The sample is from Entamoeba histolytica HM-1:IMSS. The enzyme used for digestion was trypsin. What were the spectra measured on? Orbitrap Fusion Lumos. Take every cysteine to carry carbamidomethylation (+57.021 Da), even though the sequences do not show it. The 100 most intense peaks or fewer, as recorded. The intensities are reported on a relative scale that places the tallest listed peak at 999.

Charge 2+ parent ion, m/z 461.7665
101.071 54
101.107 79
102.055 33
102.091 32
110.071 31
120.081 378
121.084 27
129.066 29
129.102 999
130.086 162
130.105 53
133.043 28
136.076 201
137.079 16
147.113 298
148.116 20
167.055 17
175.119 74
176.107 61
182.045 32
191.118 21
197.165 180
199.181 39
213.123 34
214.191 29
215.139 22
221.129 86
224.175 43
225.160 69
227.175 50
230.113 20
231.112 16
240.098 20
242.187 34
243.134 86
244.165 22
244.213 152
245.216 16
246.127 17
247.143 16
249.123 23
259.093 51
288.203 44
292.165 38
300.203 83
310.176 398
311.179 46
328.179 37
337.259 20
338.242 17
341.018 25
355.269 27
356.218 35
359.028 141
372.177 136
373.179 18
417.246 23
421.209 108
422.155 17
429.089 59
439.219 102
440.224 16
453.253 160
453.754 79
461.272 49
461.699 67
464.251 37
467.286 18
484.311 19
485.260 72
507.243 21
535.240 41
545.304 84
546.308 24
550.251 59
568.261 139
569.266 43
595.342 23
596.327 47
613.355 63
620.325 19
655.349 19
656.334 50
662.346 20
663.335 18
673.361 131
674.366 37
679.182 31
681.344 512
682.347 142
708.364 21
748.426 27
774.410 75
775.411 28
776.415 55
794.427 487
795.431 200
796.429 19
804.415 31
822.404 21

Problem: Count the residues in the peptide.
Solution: Residues: 7.

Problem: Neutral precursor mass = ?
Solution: The calculation (m/z − 1.00728) × 2 returns 921.518 Da.

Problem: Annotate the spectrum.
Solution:
147.113,y1
310.176,y2
439.219,y3
568.261,y4
681.344,y5
794.427,y6
242.187,b2
355.269,b3
484.311,b4
613.355,b5
776.415,b6
129.102,y1-H2O
130.086,y1-NH3
292.165,y2-H2O
421.209,y3-H2O
550.251,y4-H2O
663.335,y5-H2O
224.175,b2-H2O
225.160,b2-NH3
337.259,b3-H2O
338.242,b3-NH3
467.286,b4-NH3
595.342,b5-H2O
596.327,b5-NH3
101.107,a1
214.191,a2
748.426,a6
453.253,precursor-NH3²⁺
199.181,internal LL-CO
215.139,internal LE-CO
227.175,internal LL
243.134,internal LE
259.093,internal EE
356.218,internal LLE
372.177,internal LEE
422.155,internal EEY
485.260,internal LLEE
535.240,internal LEEY
102.055,Imm-E
136.076,Imm-Y
130.105,y1-H2O 13C
137.079,Imm-Y 13C
148.116,y1 13C
311.179,y2 13C
373.179,internal LEE 13C
440.224,y3 13C
453.754,precursor-NH3²⁺ 13C
569.266,y4 13C
682.347,y5 13C
795.431,y6 13C
796.429,y6 13C2

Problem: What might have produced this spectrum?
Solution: KLLEEYK
Confidence: firm

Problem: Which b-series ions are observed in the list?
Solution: b2, b3, b4, b5 and b6.

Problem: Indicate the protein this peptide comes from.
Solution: 60S acidic ribosomal protein P0 (EHI_090400, B1N2Z3), residues 26 to 32 (not unique: other genes encoding it, 1).

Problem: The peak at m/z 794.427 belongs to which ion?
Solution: The ion observed at m/z 794.427 is y6. It represents the last 6 residues (LLEEYK), charge 1+.